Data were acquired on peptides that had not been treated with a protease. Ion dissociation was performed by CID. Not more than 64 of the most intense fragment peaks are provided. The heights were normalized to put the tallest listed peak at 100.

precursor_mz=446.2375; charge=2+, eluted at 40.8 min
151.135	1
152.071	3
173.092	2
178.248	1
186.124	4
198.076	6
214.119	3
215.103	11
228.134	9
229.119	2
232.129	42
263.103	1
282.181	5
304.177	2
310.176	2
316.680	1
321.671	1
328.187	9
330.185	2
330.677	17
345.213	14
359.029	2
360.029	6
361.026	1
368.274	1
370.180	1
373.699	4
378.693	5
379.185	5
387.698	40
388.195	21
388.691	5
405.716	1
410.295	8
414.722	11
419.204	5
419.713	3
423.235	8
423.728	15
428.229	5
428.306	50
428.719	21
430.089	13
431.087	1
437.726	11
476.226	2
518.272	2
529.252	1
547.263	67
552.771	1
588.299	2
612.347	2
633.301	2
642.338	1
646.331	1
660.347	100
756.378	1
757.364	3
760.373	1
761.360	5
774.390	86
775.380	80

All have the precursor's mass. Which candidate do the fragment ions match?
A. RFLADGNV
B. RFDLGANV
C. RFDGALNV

Answer: C
Matches among the b and y ions: 7 for A, 8 for B and 11 for C.

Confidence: confident
Fragment ions:
214.119	y2-H2O
215.103	y2-NH3
228.134	internal LN
232.129	y2
263.103	internal FD
304.177	b2
321.671	b6-H2O^2
328.187	y3-NH3
330.677	b6^2
345.213	y3
378.693	b7-H2O^2
379.185	b7-NH3^2
387.698	b7^2
419.204	b3
437.726	prec-NH3^2
476.226	b4
529.252	b5-H2O
547.263	b5
588.299	y6
642.338	b6-H2O
660.347	b6
756.378	b7-H2O
757.364	b7-NH3
774.390	b7